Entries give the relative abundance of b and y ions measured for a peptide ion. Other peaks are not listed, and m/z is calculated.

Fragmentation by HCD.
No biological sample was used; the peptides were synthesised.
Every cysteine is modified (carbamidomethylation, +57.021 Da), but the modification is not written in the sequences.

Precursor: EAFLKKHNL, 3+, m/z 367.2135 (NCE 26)
[
132.102 15 <y1>,
201.087 3 <b2>,
246.145 9 <y2>,
320.200 33 <y5(2+)>,
359.218 2 <b6(2+)>,
376.742 70 <y6(2+)>,
383.204 15 <y3>,
450.277 100 <y7(2+)>,
484.769 76 <b8(2+)>,
485.795 38 <y8(2+)>,
511.299 17 <y4>,
639.394 27 <y5>,
717.429 1 <b6>,
752.478 7 <y6>
]

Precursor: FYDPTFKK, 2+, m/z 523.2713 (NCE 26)
[
147.113 5 <y1>,
275.208 5 <y2>,
310.692 4 <y5(2+)>,
311.139 28 <b2>,
368.205 4 <y6(2+)>,
422.276 4 <y3>,
426.166 35 <b3>,
449.737 9 <y7(2+)>,
620.377 100 <y5>,
624.266 1 <b5>,
735.404 93 <y6>,
771.335 2 <b6>,
898.467 26 <y7>
]

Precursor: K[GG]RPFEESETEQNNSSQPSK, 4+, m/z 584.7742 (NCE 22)
[
147.113 18 <y1>,
331.198 76 <y3>,
451.230 22 <b6(2+)>,
494.746 19 <b7(2+)>,
495.236 47 <y9(2+)>,
546.288 57 <y5>,
559.267 58 <b8(2+)>,
559.757 28 <y10(2+)>,
568.592 62 <b13(3+)>,
597.603 32 <b14(3+)>,
609.791 48 <b9(2+)>,
610.281 52 <y11(2+)>,
633.320 73 <y6>,
674.312 100 <b10(2+)>,
674.802 61 <y12(2+)>,
738.342 57 <b11(2+)>,
747.363 48 <y7>,
795.363 37 <b12(2+)>,
861.406 53 <y8>
]

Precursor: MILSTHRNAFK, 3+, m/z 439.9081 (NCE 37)
[
147.113 100 <y1>,
183.113 6 <y3(2+)>,
240.134 6 <y4(2+)>,
245.132 26 <b2>,
294.181 41 <y2>,
365.218 4 <y3>,
386.714 30 <y6(2+)>,
437.238 27 <y7(2+)>,
479.261 18 <y4>,
480.754 72 <y8(2+)>,
537.296 56 <y9(2+)>,
635.362 36 <y5>,
772.421 54 <y6>,
873.469 49 <y7>,
960.501 97 <y8>
]

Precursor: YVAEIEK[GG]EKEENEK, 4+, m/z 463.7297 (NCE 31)
[
147.113 51 <y1>,
263.139 40 <b2>,
334.176 16 <b3>,
390.198 17 <y3>,
463.219 52 <b4>,
574.283 78 <y8(2+)>,
638.804 80 <y9(2+)>,
648.284 12 <y5>,
667.335 23 <b10(2+)>,
695.346 100 <y10(2+)>,
731.857 16 <b11(2+)>,
759.868 47 <y11(2+)>,
776.378 14 <y6>,
795.386 45 <y12(2+)>,
905.421 19 <y7>
]

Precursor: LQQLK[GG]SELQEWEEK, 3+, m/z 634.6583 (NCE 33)
[
147.113 34 <y1>,
242.150 100 <b2>,
276.155 42 <y2>,
370.208 53 <b3>,
405.198 29 <y3>,
481.235 5 <y7(2+)>,
483.293 16 <b4>,
591.277 72 <y4>,
710.341 19 <y10(2+)>,
720.320 77 <y5>,
725.430 5 <b5>,
766.883 11 <y11(2+)>,
813.910 6 <b12(2+)>,
848.378 63 <y6>,
941.505 11 <b7>,
961.463 51 <y7>,
1090.505 24 <y8>,
1177.537 70 <y9>,
1419.675 11 <y10>
]

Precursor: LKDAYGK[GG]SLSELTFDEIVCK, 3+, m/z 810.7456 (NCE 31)
[
136.075 28 <imm Y>,
147.113 17 <y1>,
242.186 21 <b2>,
307.143 75 <y2>,
357.213 12 <b3>,
406.212 54 <y3>,
428.250 12 <b4>,
519.296 15 <y4>,
545.798 5 <b9(2+)>,
591.314 21 <b5>,
648.339 36 <y5>,
653.836 16 <b11(2+)>,
710.378 13 <b12(2+)>,
760.901 13 <b13(2+)>,
763.365 59 <y6>,
890.473 24 <b7>,
910.434 79 <y7>,
920.461 5 <y15(2+)>,
956.470 7 <b16(2+)>,
977.505 9 <b8>,
1011.482 100 <y8>,
1090.589 9 <b9>,
1124.566 31 <y9>,
1253.608 22 <y10>,
1306.664 11 <b11>,
1340.640 23 <y11>,
1540.756 7 <y13>
]

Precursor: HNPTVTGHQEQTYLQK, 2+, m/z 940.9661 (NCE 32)
[
147.113 3 <y1>,
252.109 100 <b2>,
275.171 6 <y2>,
388.255 6 <y3>,
549.278 5 <b5>,
551.319 4 <y4>,
615.286 4 <b11(2+)>,
650.326 2 <b6>,
652.366 3 <y5>,
665.810 6 <b12(2+)>,
707.347 2 <b7>,
747.342 5 <b13(2+)>,
780.425 5 <y6>,
803.884 3 <b14(2+)>,
815.415 10 <y14(2+)>,
844.406 2 <b8>,
867.913 4 <b15(2+)>,
872.437 9 <y15(2+)>,
909.468 5 <y7>,
1037.526 3 <y8>,
1174.585 3 <y9>,
1229.566 3 <b11>,
1231.607 4 <y10>,
1332.654 14 <y11>,
1431.723 4 <y12>,
1493.677 2 <b13>,
1606.761 4 <b14>,
1629.823 31 <y14>
]